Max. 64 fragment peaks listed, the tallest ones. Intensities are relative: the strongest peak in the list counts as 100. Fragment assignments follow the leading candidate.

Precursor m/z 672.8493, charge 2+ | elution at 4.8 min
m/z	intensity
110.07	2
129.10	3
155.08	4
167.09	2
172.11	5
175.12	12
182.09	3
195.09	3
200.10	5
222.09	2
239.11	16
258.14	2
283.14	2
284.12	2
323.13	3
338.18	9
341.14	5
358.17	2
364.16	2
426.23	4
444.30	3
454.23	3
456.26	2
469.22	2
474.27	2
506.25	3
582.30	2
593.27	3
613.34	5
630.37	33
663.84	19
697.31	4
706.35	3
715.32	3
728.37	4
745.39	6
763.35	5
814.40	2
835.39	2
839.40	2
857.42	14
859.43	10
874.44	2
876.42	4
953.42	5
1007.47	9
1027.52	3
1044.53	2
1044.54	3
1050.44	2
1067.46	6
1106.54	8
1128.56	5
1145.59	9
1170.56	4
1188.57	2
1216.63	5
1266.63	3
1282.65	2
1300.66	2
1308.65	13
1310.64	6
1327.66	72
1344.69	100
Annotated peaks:
172.11 → a2
175.12 → y1
182.09 → b2-H2O
200.10 → b2
283.14 → b3-H2O
284.12 → b3-NH3
341.14 → b4-NH3
358.17 → b4
444.30 → y3
454.23 → b5-NH3
613.34 → y5-NH3
630.37 → y5
663.84 → parent-H2O++
697.31 → b7-H2O
715.32 → b7
728.37 → y6-NH3
745.39 → y6
857.42 → y7-NH3
874.44 → y7
1027.52 → y9-NH3
1044.54 → y9
1128.56 → y10-NH3
1145.59 → y10
1216.63 → y11
1344.69 → parent
Suggested sequence: QATGIEDGELRR
Estimated probability: 99%
Modifications: none
Chemical formula: C54H93N19O21
Error: +3.5 ppm
Explained intensity: 53%
Order taken from the database: G8-E9, L10-R11

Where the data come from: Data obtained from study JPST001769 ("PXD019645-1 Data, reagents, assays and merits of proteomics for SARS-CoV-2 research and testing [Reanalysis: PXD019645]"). Protease for the digest: trypsin. The instrument was Orbitrap Fusion Lumos.